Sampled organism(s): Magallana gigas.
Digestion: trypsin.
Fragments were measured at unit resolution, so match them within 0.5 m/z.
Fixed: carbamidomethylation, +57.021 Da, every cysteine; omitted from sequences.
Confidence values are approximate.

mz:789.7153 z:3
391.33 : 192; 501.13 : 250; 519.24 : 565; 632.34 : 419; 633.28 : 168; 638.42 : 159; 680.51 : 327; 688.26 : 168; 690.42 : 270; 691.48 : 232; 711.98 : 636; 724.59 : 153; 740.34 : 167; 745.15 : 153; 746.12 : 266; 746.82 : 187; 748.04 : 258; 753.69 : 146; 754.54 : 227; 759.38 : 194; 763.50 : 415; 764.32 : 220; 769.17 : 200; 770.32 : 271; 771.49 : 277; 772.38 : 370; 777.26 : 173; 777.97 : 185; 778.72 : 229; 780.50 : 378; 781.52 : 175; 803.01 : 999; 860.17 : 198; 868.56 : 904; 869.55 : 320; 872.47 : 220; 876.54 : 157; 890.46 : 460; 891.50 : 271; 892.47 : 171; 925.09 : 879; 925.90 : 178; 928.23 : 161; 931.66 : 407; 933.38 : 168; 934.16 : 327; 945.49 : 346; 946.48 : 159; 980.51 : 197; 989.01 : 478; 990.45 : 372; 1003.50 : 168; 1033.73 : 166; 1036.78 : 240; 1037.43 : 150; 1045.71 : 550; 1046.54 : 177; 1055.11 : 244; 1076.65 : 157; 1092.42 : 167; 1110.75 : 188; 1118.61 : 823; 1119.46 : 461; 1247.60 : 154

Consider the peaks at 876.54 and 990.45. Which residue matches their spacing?
Gap 113.91: asparagine (N), residue mass 114.04.

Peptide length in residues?
Its length is 21 residues.

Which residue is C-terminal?
Leucine or isoleucine (L/I).

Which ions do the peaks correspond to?
y5 (519.24), y6 (632.34), y7 (763.50), y8 (876.54), y9 (990.45), y12++ (638.42), y13++ (711.98), y17++ (931.66), y18++ (989.01), y19++ (1045.71), b3 (391.33), b8 (945.49), b9 (1092.42), b14++ (803.01), b15++ (868.56), b16++ (925.09), b20++ (1118.61), b12-H2O++ (680.51), y6 13C (633.28), y7 13C (764.32), b8 13C (946.48)

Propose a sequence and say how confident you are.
{"NYIDPDNIFGNNNLMIGDSKL": 0.99}